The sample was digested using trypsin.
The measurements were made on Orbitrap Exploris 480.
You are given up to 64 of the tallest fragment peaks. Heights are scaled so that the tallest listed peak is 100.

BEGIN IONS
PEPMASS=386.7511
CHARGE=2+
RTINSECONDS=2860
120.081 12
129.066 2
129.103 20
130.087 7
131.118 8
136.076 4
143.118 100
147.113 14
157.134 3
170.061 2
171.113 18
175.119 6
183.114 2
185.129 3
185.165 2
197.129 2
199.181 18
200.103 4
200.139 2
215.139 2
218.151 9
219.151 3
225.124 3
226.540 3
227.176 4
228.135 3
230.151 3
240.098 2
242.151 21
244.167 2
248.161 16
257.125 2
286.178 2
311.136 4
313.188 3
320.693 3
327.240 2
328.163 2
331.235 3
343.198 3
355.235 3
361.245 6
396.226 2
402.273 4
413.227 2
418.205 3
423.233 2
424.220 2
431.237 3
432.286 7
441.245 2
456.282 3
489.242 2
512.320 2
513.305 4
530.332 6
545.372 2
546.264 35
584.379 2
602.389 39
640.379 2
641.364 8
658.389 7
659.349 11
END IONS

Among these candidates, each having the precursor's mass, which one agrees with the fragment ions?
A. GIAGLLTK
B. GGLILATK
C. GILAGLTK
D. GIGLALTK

D, i.e. GIGLALTK.

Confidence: 0.99
Peak assignments: y1-H2O+ (129.103) | y1-NH3+ (130.087) | a2+ (143.118) | y1+ (147.113) | internal LA-CO (157.134) | b2+ (171.113) | internal LA (185.129) | internal LT-H2O (197.129) | a3+ (200.139) | internal LT (215.139) | b3+ (228.135) | y2-H2O+ (230.151) | internal GLA (242.151) | y2+ (248.161) | internal ALT (286.178) | internal IGLA (355.235) | y3+ (361.245) | y4+ (432.286) | y5+ (545.372) | y6-H2O+ (584.379) | y6+ (602.389)